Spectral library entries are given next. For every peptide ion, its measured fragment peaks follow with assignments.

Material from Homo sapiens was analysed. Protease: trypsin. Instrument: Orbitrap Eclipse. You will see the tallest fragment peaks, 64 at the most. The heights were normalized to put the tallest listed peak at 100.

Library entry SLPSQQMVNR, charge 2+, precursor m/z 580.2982
86.096 6 imm. L/I
101.059 7
104.052 6 imm. M
129.054 5
129.102 17
130.086 6
131.070 7
136.075 8
147.112 12
149.080 10
157.096 5
163.066 5
167.054 7
171.113 5
173.128 34 a2
174.059 6
181.486 54
183.149 32
185.092 7
185.165 9
187.097 7
193.107 6
201.123 15 b2
205.107 6
210.024 6
211.144 20
223.118 13
251.103 17
258.146 5
267.143 5
278.153 19
297.155 8
303.101 21
314.150 5
323.780 5
324.226 5
353.180 5
356.072 11
357.069 10
358.069 11
379.193 6
407.196 7
471.731 6 y8-NH3++
476.007 13
480.241 100 y8++
489.251 6
519.269 11 y4
524.287 6
545.170 5
563.290 45
601.348 5
607.228 5
647.331 18 y5
748.366 6
775.395 19 y6
835.264 14
845.395 6 y7-NH3
862.419 41 y7
880.418 6
918.421 6
946.452 7
948.352 32
959.474 51 y8
1047.710 5
Probability correct: 0.99

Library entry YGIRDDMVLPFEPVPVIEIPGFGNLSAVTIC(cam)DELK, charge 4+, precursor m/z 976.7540
120.080 4 imm. F
169.133 15 internal PV-CO
181.483 15
197.128 17 internal PV
217.133 9 internal PF-CO
243.134 5 internal IE
245.128 13 internal PF
260.196 4 y2
310.213 9 internal VLP
371.229 4 y3-H2O
374.171 28 internal PFE
389.240 4 y3
393.250 5 internal PVPV
405.107 8 internal C(cam)DE
439.255 35 internal PVIE
471.224 10 internal PFEP
473.216 9 internal PGFGN
487.254 4 internal LPFE
504.268 7 y4
518.193 5 internal IC(cam)DE
524.344 5
542.297 4
552.339 17 internal PVIEI
558.302 4
569.314 4
570.293 13 internal PFEPV
580.794 4 b10++
586.299 14 internal PGFGNL
635.376 8 internal PVPVIE
656.314 4
664.298 21 y5
673.331 4 y12-NH3++
700.298 4
720.332 8 b6
748.460 7
766.415 5
777.383 13 y6
843.435 6
851.373 8 b7
852.400 6
860.934 20 y16++
878.430 37 y7
922.448 5 a8
950.441 30 b8
1008.539 6
1024.550 6
1035.529 21 a9
1048.534 19 y9
1063.524 100 b9
1118.565 4
1121.620 5
1135.565 41 y10
1137.588 12
1248.643 6 y11
1279.645 4 a11
1307.641 7 b11
1308.648 7 b11 13C
1408.702 7 a12
1419.706 9 y13
1436.687 41 b12
1604.811 18 a14
1632.806 30 b14
1703.833 6 y16-NH3
1720.852 34 y16
Probability correct: 0.99

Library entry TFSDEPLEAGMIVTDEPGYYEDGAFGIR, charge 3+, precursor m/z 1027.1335
136.075 12 imm. Y
139.547 7
143.088 7
221.128 10 a2
249.121 9 b2
290.148 10
313.150 12
318.145 9 b3-H2O
340.189 11 internal EPL
416.315 8
433.155 8
608.292 9
620.351 22 y6
672.818 65 y12++
680.645 9
697.855 24
712.378 12
732.559 8
735.371 12 y7
811.895 9
812.405 20
864.419 26 y8
919.395 13 b8
972.434 13 b9-H2O
1018.963 11
1024.425 13
1047.455 16 b10
1137.527 12
1178.518 16 b11
1190.552 20 y10
1247.577 28 y11
1291.585 15 b12
1344.624 100 y12
1394.711 34
1473.679 14 y13
1588.702 15 y14
1621.808 12
1622.786 31
1623.798 59
1689.731 17 y15
Probability correct: 0.99

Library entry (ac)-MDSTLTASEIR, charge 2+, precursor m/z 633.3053
100.175 5
104.053 7 imm. M
119.049 9
120.080 13
131.069 8
136.076 8
146.063 17 a1
171.076 5
173.128 20
174.058 32 b1
175.117 15 y1
185.164 9
199.179 12
201.122 11
210.024 10
219.149 14
221.152 5
227.175 7
247.143 8
268.094 7
286.103 15
288.080 6
288.202 14 y2
289.085 27 b2
350.057 5
358.107 25 b3-H2O
376.116 7 b3
417.247 8 y3
441.144 34
459.154 39 b4-H2O
460.164 7
477.161 8 b4
504.276 25 y4
572.236 8 b5-H2O
575.313 39 y5
615.806 5
676.361 100 y6
737.360 22
771.439 7 y7-H2O
789.446 69 y7
890.494 34 y8
891.509 12
893.452 18
977.517 8 y9
1018.568 10
1040.512 27
1053.556 7
1056.532 8
1066.466 29
1092.549 21 y10
Probability correct: 0.99